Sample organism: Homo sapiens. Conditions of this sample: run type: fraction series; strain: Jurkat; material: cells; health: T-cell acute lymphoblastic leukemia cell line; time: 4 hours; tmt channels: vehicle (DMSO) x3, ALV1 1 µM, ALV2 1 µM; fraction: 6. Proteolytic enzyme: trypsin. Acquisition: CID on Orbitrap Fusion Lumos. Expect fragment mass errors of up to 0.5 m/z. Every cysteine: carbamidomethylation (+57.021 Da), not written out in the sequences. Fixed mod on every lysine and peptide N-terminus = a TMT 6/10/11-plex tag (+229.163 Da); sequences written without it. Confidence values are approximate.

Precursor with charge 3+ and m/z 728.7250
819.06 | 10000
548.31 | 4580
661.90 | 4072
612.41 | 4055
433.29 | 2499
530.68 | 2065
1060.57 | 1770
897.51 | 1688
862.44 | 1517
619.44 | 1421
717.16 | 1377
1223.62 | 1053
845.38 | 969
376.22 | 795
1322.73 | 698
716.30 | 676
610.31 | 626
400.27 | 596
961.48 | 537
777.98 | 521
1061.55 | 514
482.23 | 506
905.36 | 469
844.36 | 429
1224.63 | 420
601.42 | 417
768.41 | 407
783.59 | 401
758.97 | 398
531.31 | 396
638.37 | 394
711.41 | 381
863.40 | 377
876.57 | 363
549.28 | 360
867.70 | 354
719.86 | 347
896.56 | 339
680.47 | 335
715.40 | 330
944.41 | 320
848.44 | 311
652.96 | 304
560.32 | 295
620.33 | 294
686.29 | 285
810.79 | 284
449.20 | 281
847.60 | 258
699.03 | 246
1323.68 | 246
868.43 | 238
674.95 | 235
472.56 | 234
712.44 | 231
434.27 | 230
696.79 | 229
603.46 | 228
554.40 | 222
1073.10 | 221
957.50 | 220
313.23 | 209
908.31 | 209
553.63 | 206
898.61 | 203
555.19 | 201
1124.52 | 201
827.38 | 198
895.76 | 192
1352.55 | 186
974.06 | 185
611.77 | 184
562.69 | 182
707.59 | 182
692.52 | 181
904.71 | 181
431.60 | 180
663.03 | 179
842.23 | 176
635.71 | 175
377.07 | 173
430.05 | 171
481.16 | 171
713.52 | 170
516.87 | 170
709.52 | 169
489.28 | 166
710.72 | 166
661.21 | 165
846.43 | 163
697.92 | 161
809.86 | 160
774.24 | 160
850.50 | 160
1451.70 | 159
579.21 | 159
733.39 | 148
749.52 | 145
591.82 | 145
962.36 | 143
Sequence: GLPLTGEYYVENADGK, 0.99
Chemical formula: C93[13C]8H156N20[15N]2O31 | Monoisotopic mass: 2183.1516 Da | Error: +0.7 ppm | Observed mass: 2183.153 Da
Fragment matches: y1+ = 376.22; y1+ isotope = 377.07; b2+ = 400.27; y2+ = 433.29; y2+ isotope = 434.27; b8++ = 530.68; y3+ = 548.31; y3+ isotope = 549.28; y4-H2O+ = 601.42; b4+ = 610.31; b9++ = 612.41; y4+ = 619.44; y4+ isotope = 620.33; b10++ = 661.90; b5+ = 711.41; b5+ isotope = 712.44; y5-H2O+ = 715.40; b6+ = 768.41; b12++ = 783.59; b13++ = 819.06; y6-NH3+ = 845.38; y6-NH3+ isotope = 846.43; y6+ = 862.44; y6+ isotope = 863.40; b14++ = 876.57; b7+ = 897.51; b7+ isotope = 898.61; y7+ = 961.48; y7+ isotope = 962.36; b8+ = 1060.57; b8+ isotope = 1061.55; y8+ = 1124.52; b9+ = 1223.62; b9+ isotope = 1224.63; b10+ = 1322.73; b10+ isotope = 1323.68; b11+ = 1451.70